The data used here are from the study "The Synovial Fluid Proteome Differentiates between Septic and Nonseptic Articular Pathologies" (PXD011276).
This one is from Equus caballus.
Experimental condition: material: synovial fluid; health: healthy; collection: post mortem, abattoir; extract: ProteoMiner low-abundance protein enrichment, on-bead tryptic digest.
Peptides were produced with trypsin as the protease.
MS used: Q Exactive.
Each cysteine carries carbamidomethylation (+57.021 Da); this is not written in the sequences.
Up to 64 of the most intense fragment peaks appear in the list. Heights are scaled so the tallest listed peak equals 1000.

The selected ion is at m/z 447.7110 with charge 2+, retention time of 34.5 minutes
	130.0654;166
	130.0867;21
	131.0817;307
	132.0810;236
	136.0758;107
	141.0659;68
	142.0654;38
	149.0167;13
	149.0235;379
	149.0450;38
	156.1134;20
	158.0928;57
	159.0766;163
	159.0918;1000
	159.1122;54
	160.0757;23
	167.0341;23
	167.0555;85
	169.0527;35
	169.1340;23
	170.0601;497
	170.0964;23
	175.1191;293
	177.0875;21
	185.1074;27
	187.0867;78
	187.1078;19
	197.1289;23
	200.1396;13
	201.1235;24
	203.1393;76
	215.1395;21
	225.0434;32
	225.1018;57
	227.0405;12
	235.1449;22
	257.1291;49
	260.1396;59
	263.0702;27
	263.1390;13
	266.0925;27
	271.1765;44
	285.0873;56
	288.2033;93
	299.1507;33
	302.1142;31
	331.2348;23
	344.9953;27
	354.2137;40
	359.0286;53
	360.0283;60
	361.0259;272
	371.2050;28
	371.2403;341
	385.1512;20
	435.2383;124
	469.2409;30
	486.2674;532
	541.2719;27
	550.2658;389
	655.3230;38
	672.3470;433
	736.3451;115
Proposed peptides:
#1 GTWDM[Oxidation]IR 50%
#2 GTWDM[Oxidation]LR 50%
Measured neutral mass: 893.407 Da
Annotation for the first candidate: 159.0918 [imm. W], 486.2674 [y4-CH4SO], 672.3470 [y5-CH4SO], 550.2658 [y4], 371.2403 [y3-CH4SO], 131.0817 [a2], 175.1191 [y1], 159.0766 [b2], 435.2383 [y3], 736.3451 [y5], 288.2033 [y2], 141.0659 [b2-H2O], 158.0928 [y1-NH3], 271.1765 [y2-NH3]